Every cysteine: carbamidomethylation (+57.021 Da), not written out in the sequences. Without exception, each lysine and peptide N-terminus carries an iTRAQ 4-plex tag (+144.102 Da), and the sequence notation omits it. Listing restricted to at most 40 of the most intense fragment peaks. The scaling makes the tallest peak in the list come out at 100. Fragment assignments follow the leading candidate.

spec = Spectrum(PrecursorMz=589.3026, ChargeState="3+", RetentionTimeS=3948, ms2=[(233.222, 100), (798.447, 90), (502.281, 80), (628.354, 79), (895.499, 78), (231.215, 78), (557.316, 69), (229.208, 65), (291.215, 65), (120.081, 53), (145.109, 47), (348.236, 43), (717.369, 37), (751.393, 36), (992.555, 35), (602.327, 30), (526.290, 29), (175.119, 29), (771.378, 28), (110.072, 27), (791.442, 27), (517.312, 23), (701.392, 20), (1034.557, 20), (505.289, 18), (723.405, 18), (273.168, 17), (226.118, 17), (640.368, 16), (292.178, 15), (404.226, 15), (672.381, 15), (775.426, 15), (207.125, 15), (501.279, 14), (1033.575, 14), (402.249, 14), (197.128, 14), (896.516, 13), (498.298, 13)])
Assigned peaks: y1 175.119 | y4 502.281 | y7 771.378 | b1 292.178 | b3 526.290 | a3 498.298 | immonium H 110.072 | immonium F 120.081 | cleaved tag 145.109
Peptide: FPHPQLMPGDPVMR
Confidence: very likely, 90%
PTMs: only the fixed ones | Calculated mass: 1764.8926 Da | Precursor mass error: -3.7 ppm | Explained intensity: 23% | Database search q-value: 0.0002 | Precursor neutral mass: 1764.886 Da | Order taken from the database: P2-H3, P4-M7, P8-D10, P11-M13

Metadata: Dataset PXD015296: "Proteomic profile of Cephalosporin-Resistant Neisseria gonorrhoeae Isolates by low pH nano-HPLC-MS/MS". The sample under study is from Neisseria gonorrhoeae. Recorded for this sample: material: cells; medium: GC agar; time: 20 h growth; extract: whole-cell lysate, tryptic peptides; itraq channels: reference strain ATCC 49226 (114) and three cephalosporin-resistant clinical isolates (115, 116, 117). The proteins were cleaved with trypsin. The peptides were measured on Q Exactive.